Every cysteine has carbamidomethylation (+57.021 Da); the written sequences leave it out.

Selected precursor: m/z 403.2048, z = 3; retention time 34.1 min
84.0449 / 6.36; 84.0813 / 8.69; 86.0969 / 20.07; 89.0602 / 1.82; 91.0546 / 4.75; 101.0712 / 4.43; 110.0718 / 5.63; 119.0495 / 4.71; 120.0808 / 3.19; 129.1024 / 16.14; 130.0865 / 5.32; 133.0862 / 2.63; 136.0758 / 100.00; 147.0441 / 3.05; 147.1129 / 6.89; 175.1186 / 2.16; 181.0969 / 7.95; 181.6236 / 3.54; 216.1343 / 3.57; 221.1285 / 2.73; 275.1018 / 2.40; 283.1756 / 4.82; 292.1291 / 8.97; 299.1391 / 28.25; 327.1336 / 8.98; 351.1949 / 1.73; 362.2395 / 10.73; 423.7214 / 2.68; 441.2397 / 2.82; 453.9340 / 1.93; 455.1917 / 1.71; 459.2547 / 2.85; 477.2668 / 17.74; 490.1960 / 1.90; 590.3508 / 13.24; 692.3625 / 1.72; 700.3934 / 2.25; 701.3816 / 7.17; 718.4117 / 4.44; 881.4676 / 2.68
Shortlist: {"YYYQLN(+0.98)SKK": "secure"}
Explained intensity: 85%
Protein: E3 SUMO-protein ligase CBX4 (CBX4, O00257)
Protein positions: 150-158
Protein's organism: Homo sapiens
Peak annotations: 136.08 imm. Y, 299.14 a2, 86.10 imm. L/I, 477.27 y4, 129.10 y1-H2O, 590.35 y5, 362.24 y3, 327.13 b2, 292.13 int. YQ, 84.08 imm. K-NH3, 701.38 y6-NH3, 147.11 y1, 84.04 imm. Q-NH3, 130.09 y1-NH3, 718.41 y6, 101.07 imm. Q, 216.13 int. SK, 181.62 y3++, 459.25 y4-H2O, 441.24 y7++, 881.47 y7, 700.39 y6-H2O, 490.20 b3, 351.19 y6-NH3++, 455.19 int. YYQ

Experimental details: Organism(s): Homo sapiens. Protease used: trypsin. Fragmentation was done with HCD.